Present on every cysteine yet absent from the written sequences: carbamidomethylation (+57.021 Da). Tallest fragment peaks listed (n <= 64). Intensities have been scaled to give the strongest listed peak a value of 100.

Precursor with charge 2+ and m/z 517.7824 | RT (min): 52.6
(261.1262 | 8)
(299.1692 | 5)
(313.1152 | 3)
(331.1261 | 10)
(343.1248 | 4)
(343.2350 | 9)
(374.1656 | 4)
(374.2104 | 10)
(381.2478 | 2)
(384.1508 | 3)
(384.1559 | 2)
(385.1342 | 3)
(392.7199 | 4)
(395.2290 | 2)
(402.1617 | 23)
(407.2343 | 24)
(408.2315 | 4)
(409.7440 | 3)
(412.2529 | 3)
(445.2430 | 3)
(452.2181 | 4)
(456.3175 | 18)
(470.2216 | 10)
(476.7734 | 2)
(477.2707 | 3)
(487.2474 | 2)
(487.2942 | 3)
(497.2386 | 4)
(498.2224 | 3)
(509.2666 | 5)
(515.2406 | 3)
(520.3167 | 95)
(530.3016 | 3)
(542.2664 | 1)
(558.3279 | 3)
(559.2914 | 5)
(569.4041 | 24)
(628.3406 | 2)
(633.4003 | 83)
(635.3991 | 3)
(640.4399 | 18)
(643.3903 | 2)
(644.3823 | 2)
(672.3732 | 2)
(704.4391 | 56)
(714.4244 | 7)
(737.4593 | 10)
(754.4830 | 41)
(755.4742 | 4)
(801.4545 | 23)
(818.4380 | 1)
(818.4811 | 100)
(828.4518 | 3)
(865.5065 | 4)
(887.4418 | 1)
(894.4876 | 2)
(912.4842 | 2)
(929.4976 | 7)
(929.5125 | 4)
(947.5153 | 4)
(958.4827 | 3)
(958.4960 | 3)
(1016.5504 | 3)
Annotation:
* 261.1262 = int IM[Oxidation]
* 299.1692 = int NAI
* 313.1152 = b(3)-H2O
* 331.1261 = b(3)
* 343.2350 = y(3)-CH4SO
* 374.1656 = a(4)
* 374.2104 = int IIM[Oxidation]
* 384.1508 = b(4)-H2O
* 385.1342 = b(4)-NH3
* 402.1617 = b(4)
* 407.2343 = y(3)
* 409.7440 = y(7)++
* 412.2529 = int NAII
* 456.3175 = y(4)-CH4SO
* 487.2942 = int IIM[Oxidation]L
* 497.2386 = b(5)-H2O
* 498.2224 = b(5)-NH3
* 509.2666 = precursor-NH3++
* 515.2406 = b(5)
* 520.3167 = y(4)
* 569.4041 = y(5)-CH4SO
* 633.4003 = y(5)
* 640.4399 = y(6)-CH4SO
* 704.4391 = y(6)
* 754.4830 = y(7)-CH4SO
* 801.4545 = y(7)-NH3
* 818.4811 = y(7)
* 929.5125 = y(8)-H2O
* 947.5153 = y(8)
Best match: SENAIIM[Oxidation]LK
Est. probability: 99%
Molecular formula: C44H79N11O15S
Calculated mass: 1033.5478 Da
Precursor error: +2.4 ppm
Explained intensity: 84%
Backbone bonds with an ion: 6 of 8
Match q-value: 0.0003

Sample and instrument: The proteins were cleaved with trypsin. Instrument: timsTOF HT.